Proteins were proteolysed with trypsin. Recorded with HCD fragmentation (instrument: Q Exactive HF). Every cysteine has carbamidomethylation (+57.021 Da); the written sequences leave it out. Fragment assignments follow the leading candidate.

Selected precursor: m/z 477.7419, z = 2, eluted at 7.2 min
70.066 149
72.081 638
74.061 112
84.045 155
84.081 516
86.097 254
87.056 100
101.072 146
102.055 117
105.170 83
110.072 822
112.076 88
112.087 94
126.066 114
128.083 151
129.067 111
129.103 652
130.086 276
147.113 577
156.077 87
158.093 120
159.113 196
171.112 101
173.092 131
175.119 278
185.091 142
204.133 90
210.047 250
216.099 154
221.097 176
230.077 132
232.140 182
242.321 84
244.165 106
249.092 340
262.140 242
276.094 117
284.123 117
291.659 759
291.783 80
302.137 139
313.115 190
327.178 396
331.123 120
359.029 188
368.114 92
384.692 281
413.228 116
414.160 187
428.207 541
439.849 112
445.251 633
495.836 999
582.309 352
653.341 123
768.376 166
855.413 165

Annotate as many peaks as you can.
y1+ at 175.119, y4+ at 445.251, y5+ at 582.309, y5++ at 291.659, y6+ at 653.341, y6++ at 327.178, y7+ at 768.376, y7++ at 384.692, y8+ at 855.413, y8++ at 428.207, b3+ at 302.137, y1-NH3+ at 158.093, b3-H2O+ at 284.123, a2+ at 159.113, imm V at 72.081, imm N at 87.056, imm H at 110.072, imm R-NH3 at 112.087

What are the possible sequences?
VSDAHGNVR, firm

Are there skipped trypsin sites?
No, none.